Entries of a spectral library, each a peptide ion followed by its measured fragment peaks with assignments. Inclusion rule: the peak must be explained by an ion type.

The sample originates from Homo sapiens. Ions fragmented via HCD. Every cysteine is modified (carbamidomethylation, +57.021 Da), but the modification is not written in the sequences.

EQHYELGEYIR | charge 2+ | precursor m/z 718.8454
(101.071,12) Q immonium
(102.055,12) a1
(110.072,63) H immonium
(136.076,59) Y immonium
(175.119,24) y1
(187.072,6) internal-GE
(240.098,12) b2-H2O
(241.081,7) b2-NH3
(258.109,10) b2
(273.134,11) internal-HY-CO
(288.202,5) y2
(301.129,16) internal-HY
(377.156,43) b3-H2O
(395.167,44) b3
(451.267,14) y3
(530.233,6) a4
(540.217,13) b4-H2O
(541.209,7) b4-NH3
(558.226,11) b4
(580.311,6) y4
(590.294,100) y9++
(637.331,48) y5
(645.321,13) y10-H2O++
(654.328,6) y10++
(669.258,15) b5-H2O
(709.839,93) parent-H2O++
(750.417,42) y6
(782.347,10) b6-H2O
(800.353,6) b6
(861.454,8) y7-H2O
(879.458,77) y7
(968.411,6) b8-H2O
(986.431,5) b8
(1042.521,96) y8
(1179.579,35) y9
Est. probability: 99%